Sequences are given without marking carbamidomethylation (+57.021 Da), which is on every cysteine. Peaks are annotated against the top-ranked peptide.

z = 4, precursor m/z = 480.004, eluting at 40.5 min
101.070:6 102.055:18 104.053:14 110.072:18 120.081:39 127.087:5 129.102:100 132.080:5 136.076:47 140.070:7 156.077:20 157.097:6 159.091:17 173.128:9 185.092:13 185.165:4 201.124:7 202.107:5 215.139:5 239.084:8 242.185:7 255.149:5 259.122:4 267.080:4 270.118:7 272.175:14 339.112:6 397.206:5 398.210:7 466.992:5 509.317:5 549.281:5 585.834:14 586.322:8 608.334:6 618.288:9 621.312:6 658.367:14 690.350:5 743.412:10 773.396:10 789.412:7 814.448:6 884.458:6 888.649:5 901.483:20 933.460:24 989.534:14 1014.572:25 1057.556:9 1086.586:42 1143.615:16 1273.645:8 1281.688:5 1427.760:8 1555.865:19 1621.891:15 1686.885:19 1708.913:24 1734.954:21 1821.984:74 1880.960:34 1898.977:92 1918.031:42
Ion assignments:
156.08: y(1)
270.12: y(2)
398.21: y(3)
658.37: y(5)
773.40: y(6)
901.48: y(7)
1014.57: y(8)
585.83: y(10) 2+
1427.76: y(12)
1555.87: y(13)
1686.89: y(14)
884.46: y(7)-NH3
1281.69: y(11)-NH3
621.31: b(11)-H2O 2+
102.06: a(1)
101.07: imm Q
104.05: imm M
110.07: imm H
120.08: imm F
Proposed peptide: ETMKEQGVLKDFLKNH, 99%
Mods: none
Elemental formula: C84H137N23O26S
Monoisotopic mass: 1915.9826 Da
Intensity explained: 26%
Bond coverage: 11 of 15
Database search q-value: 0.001
From protein: Gastricsin (Pgc, Q9D7R7)
Precursor neutral mass: 1915.987 Da

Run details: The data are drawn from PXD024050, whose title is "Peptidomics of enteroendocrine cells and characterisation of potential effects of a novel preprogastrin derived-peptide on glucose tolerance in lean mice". The sample analysed here came from Mus musculus. The peptides went into the measurement without being digested by a protease. Which instrument? Q Exactive.